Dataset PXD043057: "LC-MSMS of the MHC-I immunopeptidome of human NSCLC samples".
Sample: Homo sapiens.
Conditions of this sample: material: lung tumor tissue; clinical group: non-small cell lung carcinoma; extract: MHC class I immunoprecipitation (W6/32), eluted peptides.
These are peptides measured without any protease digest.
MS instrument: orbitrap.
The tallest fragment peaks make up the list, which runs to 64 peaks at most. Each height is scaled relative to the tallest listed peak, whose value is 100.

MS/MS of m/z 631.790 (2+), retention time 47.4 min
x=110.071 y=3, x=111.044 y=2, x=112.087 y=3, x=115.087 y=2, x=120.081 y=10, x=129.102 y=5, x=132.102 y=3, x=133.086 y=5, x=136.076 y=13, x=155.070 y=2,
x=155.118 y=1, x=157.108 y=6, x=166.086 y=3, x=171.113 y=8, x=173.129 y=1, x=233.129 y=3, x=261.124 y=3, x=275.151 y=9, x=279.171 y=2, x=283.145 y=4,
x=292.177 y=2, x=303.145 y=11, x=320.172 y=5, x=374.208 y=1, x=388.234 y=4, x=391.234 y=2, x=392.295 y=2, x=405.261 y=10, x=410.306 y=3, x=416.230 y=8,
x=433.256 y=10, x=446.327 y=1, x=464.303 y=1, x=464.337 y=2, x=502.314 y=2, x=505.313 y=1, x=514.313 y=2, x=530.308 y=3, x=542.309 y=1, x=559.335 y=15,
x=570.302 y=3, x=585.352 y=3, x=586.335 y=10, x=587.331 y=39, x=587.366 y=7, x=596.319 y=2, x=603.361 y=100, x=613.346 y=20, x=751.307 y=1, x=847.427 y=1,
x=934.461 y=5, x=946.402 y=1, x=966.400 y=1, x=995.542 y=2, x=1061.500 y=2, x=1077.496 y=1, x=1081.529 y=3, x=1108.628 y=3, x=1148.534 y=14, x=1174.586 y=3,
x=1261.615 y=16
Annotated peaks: Y immonium 136.076 | F immonium 120.081 | y1+ 166.086 | y2+ 279.171 | b8-H2O+ 966.400 | b6-H2O+ 751.307
Call: KYSNM(ox)EQSLF (60%)
Precursor neutral mass: 1261.565 Da